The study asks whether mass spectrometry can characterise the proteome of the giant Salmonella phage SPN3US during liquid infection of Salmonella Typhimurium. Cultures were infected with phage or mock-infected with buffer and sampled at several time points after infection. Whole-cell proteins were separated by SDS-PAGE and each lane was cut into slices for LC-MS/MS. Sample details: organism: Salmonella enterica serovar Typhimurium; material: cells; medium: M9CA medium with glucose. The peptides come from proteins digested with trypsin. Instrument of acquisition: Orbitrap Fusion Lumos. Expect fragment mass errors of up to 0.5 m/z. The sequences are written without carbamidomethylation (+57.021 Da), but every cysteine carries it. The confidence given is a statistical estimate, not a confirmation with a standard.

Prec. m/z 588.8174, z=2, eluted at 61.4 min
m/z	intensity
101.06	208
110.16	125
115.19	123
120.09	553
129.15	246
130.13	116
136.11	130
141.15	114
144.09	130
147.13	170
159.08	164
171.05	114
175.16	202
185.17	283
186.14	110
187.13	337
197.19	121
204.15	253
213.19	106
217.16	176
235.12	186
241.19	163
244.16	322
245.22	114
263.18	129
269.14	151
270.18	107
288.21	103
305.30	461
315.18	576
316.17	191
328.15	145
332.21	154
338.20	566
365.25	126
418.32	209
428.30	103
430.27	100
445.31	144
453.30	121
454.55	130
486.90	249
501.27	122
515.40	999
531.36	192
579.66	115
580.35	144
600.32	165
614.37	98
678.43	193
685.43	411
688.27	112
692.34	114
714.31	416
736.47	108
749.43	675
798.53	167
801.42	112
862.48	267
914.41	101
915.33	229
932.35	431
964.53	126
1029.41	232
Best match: ADQIAM(+15.99)LITGK
Reliability: 99%
Runners-up: none
Molecular formula: C50H89N13O17S | Precursor mass error: -1.5 ppm | Intensity explained: 28% | Neutral mass: 1175.620 Da | Order taken from the database: A1-D2
Peak assignments:
y1 +K: 147.13
y2 +G: 204.15
y3 +T: 305.30
y4 +I: 418.32
y5 +L: 531.36
y6 +M(+15.99): 678.43
y7 +A: 749.43
y8 +I: 862.48
b2 +AD: 187.13
b3 +Q: 315.18
b4 +I: 428.30
y1-18: 129.15
y3-17: 288.21
a2: 159.08